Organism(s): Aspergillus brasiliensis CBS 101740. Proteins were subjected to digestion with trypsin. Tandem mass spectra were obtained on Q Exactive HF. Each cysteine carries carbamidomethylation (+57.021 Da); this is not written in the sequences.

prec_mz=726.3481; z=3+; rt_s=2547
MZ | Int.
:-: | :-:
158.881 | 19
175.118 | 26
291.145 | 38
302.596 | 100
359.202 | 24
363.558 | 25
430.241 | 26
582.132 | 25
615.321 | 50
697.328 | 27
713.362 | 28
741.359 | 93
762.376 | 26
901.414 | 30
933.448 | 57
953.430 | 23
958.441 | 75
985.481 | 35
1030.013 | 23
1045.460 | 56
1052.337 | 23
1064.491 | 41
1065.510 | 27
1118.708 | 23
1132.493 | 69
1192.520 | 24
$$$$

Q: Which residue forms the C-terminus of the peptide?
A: Residue: arginine (R).

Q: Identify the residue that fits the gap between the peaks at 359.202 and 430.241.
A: A residue mass of 71.037, that of alanine (A), matches the observed gap of 71.039.

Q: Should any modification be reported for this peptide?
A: Negative.

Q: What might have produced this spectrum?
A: NSSRPGAAPFQMGNFGQAPSR
Assignment confidence: 0.99

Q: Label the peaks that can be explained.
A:
b8: 741.359
b19(2+): 958.441
y9: 933.448
y6: 615.321
y10: 1064.491
b6-18(2+): 291.145
b10: 985.481
a8: 713.362
y1: 175.118
y4: 430.241
y3: 359.202

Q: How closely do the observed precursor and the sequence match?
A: From the calculated m/z, 726.3483, an error of -0.3 ppm follows.

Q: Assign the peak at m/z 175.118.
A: The peak at m/z 175.118 is y1: the last residue (R), charge 1+.